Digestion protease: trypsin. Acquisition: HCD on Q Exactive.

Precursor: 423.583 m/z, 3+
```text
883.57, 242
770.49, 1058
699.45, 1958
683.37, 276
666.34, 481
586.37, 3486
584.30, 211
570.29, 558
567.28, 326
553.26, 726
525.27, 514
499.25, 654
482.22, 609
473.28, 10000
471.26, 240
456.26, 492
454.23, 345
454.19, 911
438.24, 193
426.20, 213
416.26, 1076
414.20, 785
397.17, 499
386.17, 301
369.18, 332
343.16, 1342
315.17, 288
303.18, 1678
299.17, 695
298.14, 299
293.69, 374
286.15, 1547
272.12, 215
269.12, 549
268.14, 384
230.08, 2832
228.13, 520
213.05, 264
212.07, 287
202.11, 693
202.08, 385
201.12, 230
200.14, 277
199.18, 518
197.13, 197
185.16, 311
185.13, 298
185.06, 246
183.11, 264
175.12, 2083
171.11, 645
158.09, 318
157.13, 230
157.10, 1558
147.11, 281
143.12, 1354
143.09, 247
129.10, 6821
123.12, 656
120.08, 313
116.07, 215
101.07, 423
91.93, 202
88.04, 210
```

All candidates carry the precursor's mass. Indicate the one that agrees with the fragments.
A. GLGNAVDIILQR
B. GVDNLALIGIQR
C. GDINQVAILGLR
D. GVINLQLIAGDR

The answer is GVDNLALIGIQR, option B. b and y ions with a match: 5 for A, 15 for B, 1 for C and 2 for D.

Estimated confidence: very strong
Matched peaks:
D immonium	88.04
Q immonium	101.07
a2+	129.10
internal-IG-CO	143.12
b2+	157.10
internal-LA-CO	157.13
y1-NH3+	158.09
internal-IG	171.11
y1+	175.12
internal-LA	185.13
internal-NL-CO	200.14
internal-DN-CO	202.08
internal-NL	228.13
internal-DN	230.08
b3+	272.12
y2-NH3+	286.15
y5++	293.69
internal-NLA	299.17
y2+	303.18
internal-DNL	343.16
b4+	386.17
internal-DNLA	414.20
y3+	416.26
y4-NH3+	456.26
a5+	471.26
y4+	473.28
b5-NH3+	482.22
b5+	499.25
b6-NH3+	553.26
b6+	570.29
y5+	586.37
b7-NH3+	666.34
b7+	683.37
y6+	699.45
y7+	770.49
y8+	883.57